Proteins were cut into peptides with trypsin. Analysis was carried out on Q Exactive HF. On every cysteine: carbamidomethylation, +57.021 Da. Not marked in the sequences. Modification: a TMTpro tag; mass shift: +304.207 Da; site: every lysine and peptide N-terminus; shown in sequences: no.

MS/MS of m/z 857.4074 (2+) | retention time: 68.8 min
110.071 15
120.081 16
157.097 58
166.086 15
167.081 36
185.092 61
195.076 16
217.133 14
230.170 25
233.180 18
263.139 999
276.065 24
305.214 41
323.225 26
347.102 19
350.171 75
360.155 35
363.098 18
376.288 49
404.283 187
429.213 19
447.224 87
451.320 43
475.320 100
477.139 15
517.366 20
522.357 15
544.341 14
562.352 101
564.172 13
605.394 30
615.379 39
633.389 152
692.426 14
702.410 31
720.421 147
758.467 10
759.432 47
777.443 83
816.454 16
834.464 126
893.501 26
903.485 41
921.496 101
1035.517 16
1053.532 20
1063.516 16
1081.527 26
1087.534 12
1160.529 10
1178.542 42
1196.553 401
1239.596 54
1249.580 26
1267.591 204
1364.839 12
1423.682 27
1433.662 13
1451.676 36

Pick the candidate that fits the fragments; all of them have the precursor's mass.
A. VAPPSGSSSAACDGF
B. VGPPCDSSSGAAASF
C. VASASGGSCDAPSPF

C.

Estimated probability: 0.99
Labelled peaks: 120.081 imm. F, 157.097 internal-PS-CO, 166.086 y(1), 167.081 internal-PS-H2O, 185.092 internal-PS, 263.139 y(2), 276.065 internal-CD, 305.214 tag ion, 347.102 internal-CDA, 350.171 y(3), 363.098 internal-SCD, 376.288 a(1), 404.283 b(1), 429.213 y(4)-H2O, 447.224 y(4), 475.320 b(2), 544.341 b(3)-H2O, 562.352 b(3), 605.394 a(4), 615.379 b(4)-H2O, 633.389 b(4), 692.426 a(5), 702.410 b(5)-H2O, 720.421 b(5), 759.432 b(6)-H2O, 777.443 b(6), 816.454 b(7)-H2O, 834.464 b(7), 893.501 a(8), 903.485 b(8)-H2O, 921.496 b(8), 1053.532 a(9), 1063.516 b(9)-H2O, 1081.527 b(9), 1178.542 b(10)-H2O, 1196.553 b(10), 1239.596 a(11), 1249.580 b(11)-H2O, 1267.591 b(11), 1423.682 a(13), 1433.662 b(13)-H2O, 1451.676 b(13)